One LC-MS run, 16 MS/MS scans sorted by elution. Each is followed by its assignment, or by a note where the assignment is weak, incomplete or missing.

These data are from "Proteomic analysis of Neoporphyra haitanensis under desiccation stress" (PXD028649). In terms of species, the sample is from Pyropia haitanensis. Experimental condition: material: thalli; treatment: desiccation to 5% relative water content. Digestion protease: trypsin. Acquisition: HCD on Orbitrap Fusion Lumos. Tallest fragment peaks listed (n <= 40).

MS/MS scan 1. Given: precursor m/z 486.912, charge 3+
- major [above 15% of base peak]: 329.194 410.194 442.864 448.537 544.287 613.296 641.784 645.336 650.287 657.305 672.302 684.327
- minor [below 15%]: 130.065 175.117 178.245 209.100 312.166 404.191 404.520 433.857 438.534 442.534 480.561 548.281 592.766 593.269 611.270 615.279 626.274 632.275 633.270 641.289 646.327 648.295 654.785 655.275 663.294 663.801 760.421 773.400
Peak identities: 645.336 y6+, 613.296 b5+, 329.194 y3+, 544.287 y5+, 684.327 b6+, 175.117 y1+, 312.166 y3-NH3+, 480.561 parent-NH3+++, 209.100 b2+, 773.400 y7+
Shortlist:
  HAFWAAQTSQPGR with an M+2 precursor 99%
Intensity explained: 25%; Bonds covered: 7 of 12; Source protein: Uncharacterized protein (I4F81_003334, A0ACC3BRW8); Precursor neutral mass: 1457.714 Da (M+2 peak)

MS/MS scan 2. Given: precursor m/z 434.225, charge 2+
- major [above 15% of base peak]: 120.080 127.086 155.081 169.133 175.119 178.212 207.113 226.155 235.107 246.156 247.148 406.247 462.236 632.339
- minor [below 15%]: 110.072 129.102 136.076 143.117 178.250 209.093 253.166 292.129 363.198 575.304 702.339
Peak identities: 207.113 a2+, 632.339 y6+, 246.156 y2+, 120.080 immonium F, 175.119 y1+, 235.107 b2+, 462.236 y4+, 575.304 y5+, 292.129 b3+
Shortlist:
  SFGLTDAR with an M+1 precursor 99%
Intensity explained: 52%; Bonds covered: 5 of 7; Source protein: Uncharacterized protein (I4F81_007000, A0ACC3C289); Precursor neutral mass: 866.435 Da (M+1 peak)

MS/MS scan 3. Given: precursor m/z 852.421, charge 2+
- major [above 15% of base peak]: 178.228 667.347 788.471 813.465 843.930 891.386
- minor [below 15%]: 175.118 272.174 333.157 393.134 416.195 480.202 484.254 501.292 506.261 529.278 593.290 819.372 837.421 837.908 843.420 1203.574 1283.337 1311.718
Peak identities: 891.386 b10+, 813.465 y8+, 1203.574 b14+, 843.420 parent-H2O++, 175.118 y1+, 1311.718 y14+, 484.254 y4-NH3+, 393.134 b4+
Shortlist:
  SPADGGGLVDGGVVPQTR with a sodium ion in place of a proton (+21.982 Da) (unlocalised) 35%
Precursor neutral mass: 1702.827 Da

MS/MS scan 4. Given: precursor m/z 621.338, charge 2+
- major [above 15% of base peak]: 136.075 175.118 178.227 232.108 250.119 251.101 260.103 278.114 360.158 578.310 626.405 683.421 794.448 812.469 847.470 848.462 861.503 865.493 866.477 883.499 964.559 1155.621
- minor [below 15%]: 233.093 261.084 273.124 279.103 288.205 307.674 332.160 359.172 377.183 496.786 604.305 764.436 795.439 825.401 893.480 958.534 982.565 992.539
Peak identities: none
Shortlist: unidentified
Precursor neutral mass: 1240.661 Da

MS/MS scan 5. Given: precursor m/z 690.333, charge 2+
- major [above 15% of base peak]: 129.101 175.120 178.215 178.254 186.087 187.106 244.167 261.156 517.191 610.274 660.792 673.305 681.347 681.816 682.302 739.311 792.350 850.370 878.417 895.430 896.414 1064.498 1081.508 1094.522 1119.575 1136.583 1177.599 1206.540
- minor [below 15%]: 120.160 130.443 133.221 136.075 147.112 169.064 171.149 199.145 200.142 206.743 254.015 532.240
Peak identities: 1081.508 y9+, 186.087 b2+, 895.430 y8+, 681.816 parent-NH3++, 261.156 y2+, 610.274 y5+, 129.101 y1-H2O+, 739.311 y6+, 532.240 y9-H2O++, 147.112 y1+, 169.064 b2-NH3+
Shortlist:
  ANIWGVEPTENK + a sodium ion in place of a proton (+21.982 Da) (site open) 90%
Source protein: Uncharacterized protein (I4F81_009064, A0ACC3C9J8); Precursor neutral mass: 1378.651 Da

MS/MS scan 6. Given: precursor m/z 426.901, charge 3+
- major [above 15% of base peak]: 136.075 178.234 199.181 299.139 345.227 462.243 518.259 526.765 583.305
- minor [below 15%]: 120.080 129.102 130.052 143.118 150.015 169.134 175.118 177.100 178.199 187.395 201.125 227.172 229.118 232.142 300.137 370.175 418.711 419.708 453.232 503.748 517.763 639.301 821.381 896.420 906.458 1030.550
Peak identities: 526.765 y10++, 583.305 y11++, 199.181 a2+, 518.259 y10-NH3++, 345.227 y3+, 517.763 y10-H2O++, 175.118 y1+, 300.137 internal-MAP, 232.142 y2+, 227.172 b2+, 821.381 b8+
Shortlist:
  LIESMAPGIIGR plus a sodium ion in place of a proton (+21.982 Da), site not determined 90%
Precursor neutral mass: 1277.681 Da

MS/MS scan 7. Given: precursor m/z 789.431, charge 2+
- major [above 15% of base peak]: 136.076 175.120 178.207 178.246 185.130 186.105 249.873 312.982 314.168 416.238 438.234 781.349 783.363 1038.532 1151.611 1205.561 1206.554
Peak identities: 1038.532 y9+, 1151.611 y10+, 314.168 b3+, 185.130 b2+, 1205.561 b11+
Shortlist:
  IAEIINDQATNILK + a sodium ion in place of a proton (+21.982 Da) (site open) 40%
Precursor neutral mass: 1576.847 Da

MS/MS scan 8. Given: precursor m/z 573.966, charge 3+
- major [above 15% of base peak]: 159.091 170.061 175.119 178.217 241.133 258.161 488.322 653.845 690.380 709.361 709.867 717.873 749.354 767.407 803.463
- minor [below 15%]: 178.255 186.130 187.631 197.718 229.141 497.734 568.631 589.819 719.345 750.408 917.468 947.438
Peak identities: none
Shortlist: no confident match
Precursor neutral mass: 1718.876 Da

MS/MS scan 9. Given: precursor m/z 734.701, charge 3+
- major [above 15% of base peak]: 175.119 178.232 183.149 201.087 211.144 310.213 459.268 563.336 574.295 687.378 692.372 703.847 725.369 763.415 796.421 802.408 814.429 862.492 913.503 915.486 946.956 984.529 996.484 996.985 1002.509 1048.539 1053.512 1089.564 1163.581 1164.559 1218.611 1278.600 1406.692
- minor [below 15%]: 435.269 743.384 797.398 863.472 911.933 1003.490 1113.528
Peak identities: 183.149 a2+, 1278.600 y11+, 211.144 b2+, 763.415 y6+, 1048.539 y9+, 1406.692 y12+, 996.985 y17++ M+1, 862.492 y7+, 1163.581 y10+, 996.484 y17++, 946.956 y16++, 175.119 y1+, 692.372 y5+, 563.336 y4+, 310.213 b3+, 703.847 y12++, 201.087 internal-AE, 435.269 y3+
Shortlist:
  PLVADNWKDDGEVAEQFIR 99%
Intensity explained: 52%; Bonds covered: 12 of 18; Precursor neutral mass: 2201.081 Da

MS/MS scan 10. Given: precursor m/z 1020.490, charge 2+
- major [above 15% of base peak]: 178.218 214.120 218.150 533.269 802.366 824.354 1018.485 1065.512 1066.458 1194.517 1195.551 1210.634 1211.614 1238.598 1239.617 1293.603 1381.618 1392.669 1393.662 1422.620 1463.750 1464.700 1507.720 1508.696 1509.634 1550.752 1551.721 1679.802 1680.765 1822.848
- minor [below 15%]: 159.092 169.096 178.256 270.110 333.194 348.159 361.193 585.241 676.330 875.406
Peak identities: 1507.720 b16+, 1293.603 y12+, 1550.752 y15+, 1194.517 y11+, 218.150 y2+, 1393.662 b15+ M+1, 1392.669 b15+, 214.120 b3+, 802.366 y7+, 1238.598 b13+, 1679.802 y16+, 533.269 y4+, 1822.848 b18+, 159.092 immonium W, 361.193 b4+, 333.194 a4+, 270.110 internal-PGD
Shortlist:
  AAAFESAVVEGALPGDWEAK with a sodium ion in place of a proton (+21.982 Da) (unlocalised) 40%
Precursor neutral mass: 2038.965 Da

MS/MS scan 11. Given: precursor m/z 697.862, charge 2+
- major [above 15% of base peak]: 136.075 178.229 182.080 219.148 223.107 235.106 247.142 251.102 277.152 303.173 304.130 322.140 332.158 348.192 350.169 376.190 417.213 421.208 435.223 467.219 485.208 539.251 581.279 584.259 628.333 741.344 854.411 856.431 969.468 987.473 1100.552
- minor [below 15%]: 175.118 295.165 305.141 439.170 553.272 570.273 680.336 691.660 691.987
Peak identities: 1100.552 b11+, 136.075 immonium Y, 987.473 b10+, 219.148 a2+, 856.431 b9+, 182.080 y1+, 969.468 b10-H2O+, 277.152 y2-H2O+, 376.190 b8-H2O++, 247.142 b2+, 295.165 y2+
Shortlist:
  FVLSAGHGSMLIY 80%
Precursor neutral mass: 1393.709 Da

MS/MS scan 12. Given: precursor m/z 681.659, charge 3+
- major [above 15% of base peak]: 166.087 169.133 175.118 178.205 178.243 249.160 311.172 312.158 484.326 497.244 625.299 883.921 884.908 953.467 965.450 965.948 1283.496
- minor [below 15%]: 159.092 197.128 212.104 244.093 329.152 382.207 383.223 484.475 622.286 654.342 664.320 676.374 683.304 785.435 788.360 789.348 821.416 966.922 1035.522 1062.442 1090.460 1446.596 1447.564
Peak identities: 484.326 y4+, 883.921 y15++, 249.160 a2+, 312.158 internal-DPV, 965.948 y16++ M+1, 625.299 b5+, 965.450 y16++, 175.118 y1+, 1090.460 b9+, 785.435 y6+, 159.092 immonium W
Shortlist:
  IYSFNEANEPAWDPVLR with a sodium ion in place of a proton (+21.982 Da); the site is not settled 40%
Precursor neutral mass: 2041.955 Da

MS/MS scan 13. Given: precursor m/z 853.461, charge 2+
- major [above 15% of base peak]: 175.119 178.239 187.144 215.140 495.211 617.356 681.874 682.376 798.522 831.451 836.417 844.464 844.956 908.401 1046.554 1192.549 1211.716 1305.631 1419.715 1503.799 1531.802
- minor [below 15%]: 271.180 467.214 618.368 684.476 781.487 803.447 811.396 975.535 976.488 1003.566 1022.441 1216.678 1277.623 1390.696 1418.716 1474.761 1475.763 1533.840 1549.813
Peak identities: 175.119 y1+, 908.401 b9+, 798.522 y7+, 844.956 parent-NH3++, 1503.799 a15+, 187.144 a2+, 1531.802 b15+, 1305.631 b13+, 844.464 parent-H2O++, 1192.549 b12+, 1211.716 y12+, 495.211 b4+, 1419.715 b14+ M+1, 215.140 b2+, 1418.716 b14+, 271.180 y2-NH3+, 1475.763 y14-NH3+ M+1, 1022.441 b10+, 781.487 y7-NH3+, 1474.761 y14-NH3+, 467.214 a4+, 684.476 y6+
Shortlist:
  TLEEGLAGDNIGILLR with a sodium ion in place of a proton (+21.982 Da) (unlocalised) 90%
Precursor neutral mass: 1704.907 Da

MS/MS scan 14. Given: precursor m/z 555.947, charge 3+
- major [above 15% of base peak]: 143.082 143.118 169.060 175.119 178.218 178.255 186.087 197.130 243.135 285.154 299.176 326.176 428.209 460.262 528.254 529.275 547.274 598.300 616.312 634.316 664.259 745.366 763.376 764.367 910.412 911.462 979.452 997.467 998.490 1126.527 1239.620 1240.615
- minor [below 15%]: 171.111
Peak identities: 763.376 y7+, 598.300 y6-H2O+, 997.467 y9+, 186.087 internal-GQ, 1126.527 y10+, 745.366 y7-H2O+, 175.119 y1+, 616.312 y6+, 979.452 y9-H2O+, 285.154 internal-VGQ, 299.176 b4+, 243.135 internal-IE, 1240.615 y11+ M+1, 1239.620 y11+, 143.082 b2+, 529.275 y5+
Shortlist:
  AAVGQIESFFSS(-h2o)GLDR 75%
  AAVGQIESFFSSGLD(-h2o)R 10%
Source protein: Allophycocyanin beta 18 subunit (apcF, M9PQW0); Precursor neutral mass: 1664.819 Da

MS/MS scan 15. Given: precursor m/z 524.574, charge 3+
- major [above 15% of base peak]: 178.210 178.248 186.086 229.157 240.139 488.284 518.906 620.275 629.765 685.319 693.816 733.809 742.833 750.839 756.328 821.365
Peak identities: 693.816 y12++, 488.284 y4+, 518.906 parent-NH3+++, 186.086 b2+, 620.275 y11++, 750.839 y13++
Shortlist:
  ANFADEVADILNNK, carrying a calcium ion in place of two protons (+37.947 Da) at an undetermined site 40%
Precursor neutral mass: 1570.700 Da

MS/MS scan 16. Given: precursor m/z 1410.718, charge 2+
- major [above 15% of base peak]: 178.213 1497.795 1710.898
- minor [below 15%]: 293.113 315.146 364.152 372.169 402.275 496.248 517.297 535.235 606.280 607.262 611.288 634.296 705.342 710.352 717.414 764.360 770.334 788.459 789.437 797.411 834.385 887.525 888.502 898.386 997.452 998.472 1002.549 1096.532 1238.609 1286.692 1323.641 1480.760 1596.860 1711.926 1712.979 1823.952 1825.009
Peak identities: none
Shortlist: unassigned
Precursor neutral mass: 2819.421 Da